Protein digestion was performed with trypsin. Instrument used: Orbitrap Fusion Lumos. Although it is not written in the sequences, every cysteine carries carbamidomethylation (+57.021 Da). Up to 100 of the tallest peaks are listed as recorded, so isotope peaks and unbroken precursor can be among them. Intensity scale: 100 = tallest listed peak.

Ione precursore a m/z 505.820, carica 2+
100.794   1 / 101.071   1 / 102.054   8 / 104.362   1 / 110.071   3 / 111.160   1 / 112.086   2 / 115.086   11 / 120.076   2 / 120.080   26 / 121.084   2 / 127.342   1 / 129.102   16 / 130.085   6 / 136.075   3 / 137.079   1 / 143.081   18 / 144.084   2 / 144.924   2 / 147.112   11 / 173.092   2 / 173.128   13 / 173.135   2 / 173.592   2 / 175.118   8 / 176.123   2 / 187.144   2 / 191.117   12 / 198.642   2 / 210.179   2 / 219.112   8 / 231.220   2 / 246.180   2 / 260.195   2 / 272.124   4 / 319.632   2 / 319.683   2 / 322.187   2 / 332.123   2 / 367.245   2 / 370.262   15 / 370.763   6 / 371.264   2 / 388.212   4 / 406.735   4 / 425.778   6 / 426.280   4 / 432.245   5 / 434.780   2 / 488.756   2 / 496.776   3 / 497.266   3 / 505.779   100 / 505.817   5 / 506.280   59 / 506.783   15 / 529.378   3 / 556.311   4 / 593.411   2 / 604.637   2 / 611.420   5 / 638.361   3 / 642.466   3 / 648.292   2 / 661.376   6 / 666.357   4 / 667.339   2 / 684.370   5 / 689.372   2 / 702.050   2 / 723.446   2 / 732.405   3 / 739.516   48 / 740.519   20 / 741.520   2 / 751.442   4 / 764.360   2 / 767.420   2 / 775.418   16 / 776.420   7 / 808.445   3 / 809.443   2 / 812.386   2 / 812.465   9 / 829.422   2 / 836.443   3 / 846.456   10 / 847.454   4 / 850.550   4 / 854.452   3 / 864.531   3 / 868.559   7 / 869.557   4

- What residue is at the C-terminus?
  Lysine [K].

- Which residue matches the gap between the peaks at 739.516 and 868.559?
  Peak-to-peak difference 129.043; matches glutamate (E), residue mass 129.043.

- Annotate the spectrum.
  147.112 (y1 +K), 260.195 (y2 +L), 529.378 (y4 +RI), 642.466 (y5 +I), 739.516 (y6 +P), 370.262 (y6^2+), 868.559 (y7 +E), 434.780 (y7^2+), 143.081 (b2 +AA), 272.124 (b3 +E), 638.361 (b6 +PIR), 319.683 (b6^2+), 751.442 (b7 +I), 864.531 (b8 +L), 129.102 (y1-H2O), 130.085 (y1-NH3), 850.550 (y7-H2O), 425.778 (y7-H2O^2+), 115.086 (a2), 723.446 (a7), 505.817 (precursor^2+), 367.245 (internal PIR), 593.411 (internal PIRIL), 102.054 (immonium E), 112.086 (immonium R-NH3), 144.084 (b2 13C), 370.763 (y6^2+ 13C), 371.264 (y6^2+ 13C2), 426.280 (y7-H2O^2+ 13C), 740.519 (y6 13C), 741.520 (y6 13C2), 869.557 (y7 13C)

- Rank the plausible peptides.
  AAEPIRILK
Certainty: firm

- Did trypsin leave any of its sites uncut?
  1 in total, after R6.